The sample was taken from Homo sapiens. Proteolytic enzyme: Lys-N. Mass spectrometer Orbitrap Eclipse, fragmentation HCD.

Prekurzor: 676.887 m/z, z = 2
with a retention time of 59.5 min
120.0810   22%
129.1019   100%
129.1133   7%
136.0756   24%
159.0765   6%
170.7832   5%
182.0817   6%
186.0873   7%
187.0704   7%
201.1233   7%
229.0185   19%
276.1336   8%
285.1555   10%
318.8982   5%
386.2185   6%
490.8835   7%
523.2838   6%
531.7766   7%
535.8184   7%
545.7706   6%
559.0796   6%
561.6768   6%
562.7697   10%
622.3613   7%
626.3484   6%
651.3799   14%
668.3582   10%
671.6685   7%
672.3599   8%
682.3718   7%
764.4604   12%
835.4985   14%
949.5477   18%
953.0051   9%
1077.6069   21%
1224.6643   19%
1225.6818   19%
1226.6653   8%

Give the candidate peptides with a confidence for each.
#1 KFQNALLVRYT, 0.99

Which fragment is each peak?
120.0810: immonium F, 129.1133: immonium R, 136.0756: immonium Y, 386.2185: b3-H2O, 535.8184: b9²⁺, 651.3799: y5, 764.4604: y6, 835.4985: y7, 949.5477: y8, 1077.6069: y9, 1224.6643: y10

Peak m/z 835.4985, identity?
Identity of m/z 835.4985: y7 - the last 7 residues (ALLVRYT), charge 1+.

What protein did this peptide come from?
Albumin (ALB, P02768), residues 426 to 436.

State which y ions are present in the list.
y5, y6, y7, y8, y9 and y10.

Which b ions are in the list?
b9.